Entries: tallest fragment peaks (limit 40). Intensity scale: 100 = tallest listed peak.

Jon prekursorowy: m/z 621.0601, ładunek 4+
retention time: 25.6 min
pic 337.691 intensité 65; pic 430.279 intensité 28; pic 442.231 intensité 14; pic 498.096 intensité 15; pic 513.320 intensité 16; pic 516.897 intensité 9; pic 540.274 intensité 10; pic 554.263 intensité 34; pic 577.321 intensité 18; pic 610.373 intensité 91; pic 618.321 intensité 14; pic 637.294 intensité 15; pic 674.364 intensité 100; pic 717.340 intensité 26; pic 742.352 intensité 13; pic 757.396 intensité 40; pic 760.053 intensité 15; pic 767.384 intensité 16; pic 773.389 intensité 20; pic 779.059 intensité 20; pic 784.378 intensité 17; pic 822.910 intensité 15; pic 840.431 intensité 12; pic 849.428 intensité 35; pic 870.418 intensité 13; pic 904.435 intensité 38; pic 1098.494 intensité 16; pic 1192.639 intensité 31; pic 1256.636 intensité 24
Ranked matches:
1) FGNAEHKPTDKPLDQEPM[Oxidation]LAAR - 0.60
Marked peaks:
| m/z | ion |
|---|---|
| 430.279 | y4 |
| 577.321 | y5 |
| 674.364 | y6 |
| 337.691 | y6^2 |
| 1256.636 | y11 |
| 849.428 | y15^2 |
| 784.378 | b7 |
| 904.435 | b16^2 |
| 513.320 | y5-64 |
| 610.373 | y6-64 |
| 1192.639 | y11-64 |
| 840.431 | y15-18^2 |
| 767.384 | b14-17^2 |
| 442.231 | internal-KPTD |

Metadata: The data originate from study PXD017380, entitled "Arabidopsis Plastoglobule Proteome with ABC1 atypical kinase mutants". The sample was sourced from Arabidopsis thaliana. The sample: strain: Col-0; time: 2.5 weeks growth; medium: soil, 16 hour photoperiod. Proteins were subjected to digestion with trypsin. Mass spectrometer used: Q Exactive.